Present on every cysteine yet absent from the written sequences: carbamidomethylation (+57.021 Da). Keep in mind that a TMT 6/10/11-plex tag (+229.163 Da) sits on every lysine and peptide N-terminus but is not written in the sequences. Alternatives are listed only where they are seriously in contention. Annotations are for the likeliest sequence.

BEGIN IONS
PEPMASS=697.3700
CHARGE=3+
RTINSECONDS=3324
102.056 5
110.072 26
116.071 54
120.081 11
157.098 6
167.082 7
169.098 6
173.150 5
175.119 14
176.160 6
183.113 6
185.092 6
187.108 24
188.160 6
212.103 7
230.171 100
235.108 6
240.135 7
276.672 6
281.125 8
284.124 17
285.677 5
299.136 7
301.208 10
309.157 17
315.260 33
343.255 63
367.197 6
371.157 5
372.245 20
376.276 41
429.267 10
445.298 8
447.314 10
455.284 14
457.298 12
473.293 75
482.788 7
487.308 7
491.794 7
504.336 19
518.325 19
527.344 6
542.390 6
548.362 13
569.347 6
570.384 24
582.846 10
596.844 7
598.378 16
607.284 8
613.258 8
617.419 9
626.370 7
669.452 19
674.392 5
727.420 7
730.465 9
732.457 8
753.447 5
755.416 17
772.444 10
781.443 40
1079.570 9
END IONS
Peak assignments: 116.07: y1, 169.10: y2-H2O, 187.11: y2, 230.17: whole tag, 281.13: int(NPS-H2O), 284.12: int(PAD), 299.14: int(NPS), 301.21: b1, 309.16: int(PPN), 367.20: int(ATPP), 371.16: int(PADS), 372.25: b2, 445.30: a3, 455.28: b3-H2O, 473.29: b3, 607.28: int(PPNPSN), 753.45: a6, 781.44: b6, 1079.57: b9
Top candidate: AATPPNPSNPADSAGNLVAP
Conf.: good
Mods: only the fixed ones
Formula: C87[13C]4H145N24[15N]O31
Theoretical neutral mass: 2089.0643 Da
Explained intensity: 44%
Bonds covered: 7 of 19
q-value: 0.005
Protein match: BAG family molecular chaperone regulator 3 (Bag3, Q9JLV1)
Protein positions: 558-577
Precursor neutral mass: 2089.088 Da
Residues the ladder does not order: P4-N6, P7-N9, P10-V18

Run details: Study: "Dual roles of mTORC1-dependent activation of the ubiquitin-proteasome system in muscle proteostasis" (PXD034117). Sample from Mus musculus. Sample details: material: skeletal muscle. The enzyme used for digestion was trypsin. The instrument was Q Exactive HF.